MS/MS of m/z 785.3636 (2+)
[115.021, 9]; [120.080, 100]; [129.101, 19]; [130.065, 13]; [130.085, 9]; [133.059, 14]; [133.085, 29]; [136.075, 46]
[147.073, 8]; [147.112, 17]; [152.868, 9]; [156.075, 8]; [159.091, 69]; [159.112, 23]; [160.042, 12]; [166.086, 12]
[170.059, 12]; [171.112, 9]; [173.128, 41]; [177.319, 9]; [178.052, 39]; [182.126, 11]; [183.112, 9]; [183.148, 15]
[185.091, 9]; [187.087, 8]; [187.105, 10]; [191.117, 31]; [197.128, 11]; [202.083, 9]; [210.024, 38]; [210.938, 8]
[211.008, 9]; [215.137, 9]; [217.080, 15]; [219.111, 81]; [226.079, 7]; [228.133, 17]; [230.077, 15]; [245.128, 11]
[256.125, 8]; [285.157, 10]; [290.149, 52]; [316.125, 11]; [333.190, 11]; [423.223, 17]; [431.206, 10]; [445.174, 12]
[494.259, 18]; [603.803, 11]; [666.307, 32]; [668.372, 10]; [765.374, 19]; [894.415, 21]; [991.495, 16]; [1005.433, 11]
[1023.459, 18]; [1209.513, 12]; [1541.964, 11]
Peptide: FAAAWEEVGDAFEK [99%]
Modified residues: none | Precursor error: -1.3 ppm | Backbone bonds with an ion: 9 of 13 | Protein: Coatomer subunit gamma-2 (Copg2, Q9QXK3) | Organism: Mus musculus | Specificity: one end was not made by the enzyme | Order not fixed by the main ion series: F1-A2, A4-W5, G9-D10, F12-E13
Interpreted peaks: 120.080 [imm. F], 129.101 [y(1)-H2O], 130.085 [y(1)-NH3], 147.112 [y(1)], 159.091 [imm. W], 191.117 [a(2)], 219.111 [b(2)], 290.149 [b(3)], 316.125 [WE internal], 423.223 [y(3)], 445.174 [WEE internal], 494.259 [y(4)], 666.307 [y(6)], 765.374 [y(7)], 894.415 [y(8)], 1023.459 [y(9)]

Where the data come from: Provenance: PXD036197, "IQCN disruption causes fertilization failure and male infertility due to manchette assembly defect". Sample organism: Mus musculus. Sample details: strain: C57BL/6J; material: testis; time: 8 weeks of age; extract: calmodulin immunoprecipitation eluate. Digested with trypsin. The data come from Q Exactive HF. Processing: isotope clusters collapsed and converted to charge 1; other peaks left as measured.